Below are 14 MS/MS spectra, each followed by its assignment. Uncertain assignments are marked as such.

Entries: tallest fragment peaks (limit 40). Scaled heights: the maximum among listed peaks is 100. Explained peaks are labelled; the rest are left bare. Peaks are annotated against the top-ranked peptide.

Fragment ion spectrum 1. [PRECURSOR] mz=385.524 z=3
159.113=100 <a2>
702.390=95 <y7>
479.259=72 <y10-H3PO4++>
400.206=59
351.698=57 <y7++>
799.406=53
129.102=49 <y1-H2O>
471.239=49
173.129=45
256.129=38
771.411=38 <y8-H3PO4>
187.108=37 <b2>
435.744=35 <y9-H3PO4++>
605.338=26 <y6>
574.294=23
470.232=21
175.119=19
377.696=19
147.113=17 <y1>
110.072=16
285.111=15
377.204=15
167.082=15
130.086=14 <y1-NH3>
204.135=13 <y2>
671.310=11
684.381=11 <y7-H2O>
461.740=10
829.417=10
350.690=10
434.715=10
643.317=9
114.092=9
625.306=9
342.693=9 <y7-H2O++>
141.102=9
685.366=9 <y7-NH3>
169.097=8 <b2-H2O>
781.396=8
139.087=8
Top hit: VSVS[Phospho]PGRTSGK
Estimated confidence: highly likely, 95%
PTMs: phosphorylation on S4
Share of listed intensity explained: 55%
Residues the ladder does not order: V1-S2, V3-S4, G6-S9

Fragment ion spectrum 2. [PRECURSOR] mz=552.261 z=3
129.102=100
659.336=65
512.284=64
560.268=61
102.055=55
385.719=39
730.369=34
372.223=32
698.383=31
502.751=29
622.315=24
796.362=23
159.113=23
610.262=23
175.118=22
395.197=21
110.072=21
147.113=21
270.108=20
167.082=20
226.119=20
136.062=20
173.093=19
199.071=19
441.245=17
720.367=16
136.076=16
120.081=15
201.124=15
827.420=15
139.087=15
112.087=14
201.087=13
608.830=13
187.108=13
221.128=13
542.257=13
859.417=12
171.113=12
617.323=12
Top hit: none found

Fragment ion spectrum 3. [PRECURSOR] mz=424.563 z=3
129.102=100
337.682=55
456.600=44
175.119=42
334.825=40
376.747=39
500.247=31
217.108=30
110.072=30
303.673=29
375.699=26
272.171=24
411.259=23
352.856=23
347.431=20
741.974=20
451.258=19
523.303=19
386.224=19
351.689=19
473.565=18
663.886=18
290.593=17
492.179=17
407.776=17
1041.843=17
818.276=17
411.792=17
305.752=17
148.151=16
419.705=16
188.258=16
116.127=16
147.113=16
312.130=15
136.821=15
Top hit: not identified

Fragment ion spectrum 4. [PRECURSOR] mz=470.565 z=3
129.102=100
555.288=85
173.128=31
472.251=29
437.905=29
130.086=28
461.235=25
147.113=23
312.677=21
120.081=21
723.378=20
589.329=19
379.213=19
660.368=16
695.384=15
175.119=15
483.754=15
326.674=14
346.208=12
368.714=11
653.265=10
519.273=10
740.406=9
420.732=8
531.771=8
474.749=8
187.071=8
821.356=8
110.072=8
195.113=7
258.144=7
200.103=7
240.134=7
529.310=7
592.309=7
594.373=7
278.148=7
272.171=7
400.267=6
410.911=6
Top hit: unassigned

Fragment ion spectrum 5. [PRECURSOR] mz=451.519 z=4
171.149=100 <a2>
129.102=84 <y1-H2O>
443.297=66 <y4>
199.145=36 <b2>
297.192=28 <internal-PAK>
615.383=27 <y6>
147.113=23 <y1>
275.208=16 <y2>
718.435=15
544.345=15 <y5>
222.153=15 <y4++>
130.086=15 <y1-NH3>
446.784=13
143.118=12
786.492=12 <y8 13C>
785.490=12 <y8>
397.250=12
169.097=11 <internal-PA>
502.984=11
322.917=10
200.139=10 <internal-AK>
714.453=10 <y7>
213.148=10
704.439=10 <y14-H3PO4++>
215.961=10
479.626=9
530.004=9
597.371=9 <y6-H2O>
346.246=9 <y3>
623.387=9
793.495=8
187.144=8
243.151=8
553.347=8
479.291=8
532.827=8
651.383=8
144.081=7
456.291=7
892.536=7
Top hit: VVVS[Phospho]PTKKVAVATPAKK
Estimated confidence: more likely than not, 80%
Other candidates: VVVSPT[Phospho]KKVAVATPAKK (less likely, 15%)
These differ only in where the modification sits.

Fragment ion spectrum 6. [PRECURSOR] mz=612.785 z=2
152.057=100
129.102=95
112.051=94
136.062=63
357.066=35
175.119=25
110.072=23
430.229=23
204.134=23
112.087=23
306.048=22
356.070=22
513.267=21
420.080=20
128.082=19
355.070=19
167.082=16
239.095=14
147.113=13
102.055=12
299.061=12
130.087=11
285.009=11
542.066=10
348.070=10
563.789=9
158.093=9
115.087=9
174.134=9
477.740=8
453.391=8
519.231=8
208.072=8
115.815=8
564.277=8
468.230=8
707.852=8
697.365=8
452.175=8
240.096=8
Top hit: not identified

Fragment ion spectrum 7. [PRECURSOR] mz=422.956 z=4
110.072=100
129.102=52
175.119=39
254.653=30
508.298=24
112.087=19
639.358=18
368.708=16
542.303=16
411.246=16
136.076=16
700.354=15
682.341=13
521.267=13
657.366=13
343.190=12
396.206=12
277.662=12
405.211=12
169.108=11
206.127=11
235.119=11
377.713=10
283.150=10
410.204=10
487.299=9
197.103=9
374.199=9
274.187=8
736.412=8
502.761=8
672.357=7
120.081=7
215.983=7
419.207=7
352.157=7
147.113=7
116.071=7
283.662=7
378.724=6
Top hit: not identified

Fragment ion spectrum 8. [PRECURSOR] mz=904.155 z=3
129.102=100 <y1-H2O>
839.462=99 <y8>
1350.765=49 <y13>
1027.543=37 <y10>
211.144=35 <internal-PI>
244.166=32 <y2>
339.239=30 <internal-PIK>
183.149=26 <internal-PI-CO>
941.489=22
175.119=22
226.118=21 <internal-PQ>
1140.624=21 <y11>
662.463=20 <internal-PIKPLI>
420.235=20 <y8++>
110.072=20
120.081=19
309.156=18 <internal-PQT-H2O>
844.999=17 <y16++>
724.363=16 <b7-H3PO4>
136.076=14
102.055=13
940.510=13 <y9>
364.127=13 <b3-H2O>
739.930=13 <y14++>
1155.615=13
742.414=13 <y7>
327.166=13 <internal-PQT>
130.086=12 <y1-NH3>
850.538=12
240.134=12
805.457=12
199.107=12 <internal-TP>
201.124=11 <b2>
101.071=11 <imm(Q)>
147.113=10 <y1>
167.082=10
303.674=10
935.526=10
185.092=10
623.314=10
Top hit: IST[Phospho]PQTNTVPIKPLISTPPVSSQPK
Estimated confidence: more likely than not, 80%
Other candidates: ISTPQT[Phospho]NTVPIKPLISTPPVSSQPK (less likely, 5%); ISTPQTNT[Phospho]VPIKPLISTPPVSSQPK (less likely, 5%)
These differ only in where the modification sits.

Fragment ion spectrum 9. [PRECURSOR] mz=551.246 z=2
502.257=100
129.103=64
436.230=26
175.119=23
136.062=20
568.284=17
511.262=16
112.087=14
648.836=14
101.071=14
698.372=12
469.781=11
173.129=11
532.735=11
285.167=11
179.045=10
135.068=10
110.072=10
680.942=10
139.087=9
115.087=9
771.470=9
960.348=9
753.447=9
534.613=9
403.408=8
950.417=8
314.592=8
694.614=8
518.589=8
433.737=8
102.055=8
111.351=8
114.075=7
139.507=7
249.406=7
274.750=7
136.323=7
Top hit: no confident match

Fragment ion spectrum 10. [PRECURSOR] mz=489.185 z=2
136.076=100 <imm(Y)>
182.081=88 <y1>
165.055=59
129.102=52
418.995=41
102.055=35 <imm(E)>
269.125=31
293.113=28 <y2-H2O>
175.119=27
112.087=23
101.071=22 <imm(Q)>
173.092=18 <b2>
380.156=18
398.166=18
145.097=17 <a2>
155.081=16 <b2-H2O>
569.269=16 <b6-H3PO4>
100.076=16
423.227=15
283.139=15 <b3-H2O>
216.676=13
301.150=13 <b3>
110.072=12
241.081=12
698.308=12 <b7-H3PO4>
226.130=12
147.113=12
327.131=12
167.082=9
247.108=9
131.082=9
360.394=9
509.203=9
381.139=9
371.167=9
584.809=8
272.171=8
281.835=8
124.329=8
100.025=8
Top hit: ATQAS[Phospho]QEY
Estimated confidence: almost certain, 98%
PTMs: phosphorylation on S5
Share of listed intensity explained: 44%
Residues the ladder does not order: A1-T2, A4-E7

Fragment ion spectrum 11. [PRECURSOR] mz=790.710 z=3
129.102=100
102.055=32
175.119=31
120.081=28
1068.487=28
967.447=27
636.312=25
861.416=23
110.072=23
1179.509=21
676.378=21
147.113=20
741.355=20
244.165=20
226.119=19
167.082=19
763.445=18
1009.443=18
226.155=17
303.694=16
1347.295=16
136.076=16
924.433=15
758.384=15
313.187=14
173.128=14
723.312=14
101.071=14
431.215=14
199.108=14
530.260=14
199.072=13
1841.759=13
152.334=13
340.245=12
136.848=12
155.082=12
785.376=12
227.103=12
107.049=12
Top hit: no peptide assigned

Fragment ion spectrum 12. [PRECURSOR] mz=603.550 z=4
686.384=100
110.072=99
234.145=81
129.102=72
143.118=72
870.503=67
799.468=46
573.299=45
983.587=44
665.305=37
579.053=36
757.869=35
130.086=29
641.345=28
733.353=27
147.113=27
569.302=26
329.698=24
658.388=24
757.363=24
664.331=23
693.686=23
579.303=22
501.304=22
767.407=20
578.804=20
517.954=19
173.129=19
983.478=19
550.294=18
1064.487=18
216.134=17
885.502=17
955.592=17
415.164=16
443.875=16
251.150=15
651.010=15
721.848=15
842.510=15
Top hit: unassigned

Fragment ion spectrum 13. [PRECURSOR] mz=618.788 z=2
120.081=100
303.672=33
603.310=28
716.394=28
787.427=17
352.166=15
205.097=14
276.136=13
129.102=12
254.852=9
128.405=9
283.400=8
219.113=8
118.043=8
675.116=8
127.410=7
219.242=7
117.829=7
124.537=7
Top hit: no confident match

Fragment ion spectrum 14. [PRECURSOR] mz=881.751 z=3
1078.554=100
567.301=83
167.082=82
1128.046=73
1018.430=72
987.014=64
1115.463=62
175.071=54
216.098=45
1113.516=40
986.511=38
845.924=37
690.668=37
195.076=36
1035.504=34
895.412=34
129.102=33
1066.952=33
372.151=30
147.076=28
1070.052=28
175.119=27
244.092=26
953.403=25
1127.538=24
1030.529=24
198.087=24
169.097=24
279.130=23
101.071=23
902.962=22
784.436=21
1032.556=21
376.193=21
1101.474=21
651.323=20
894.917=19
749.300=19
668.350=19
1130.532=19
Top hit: no peptide assigned

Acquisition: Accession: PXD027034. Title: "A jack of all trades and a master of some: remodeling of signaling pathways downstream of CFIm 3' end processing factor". The sample was taken from Homo sapiens. Instrument used: Q Exactive HF.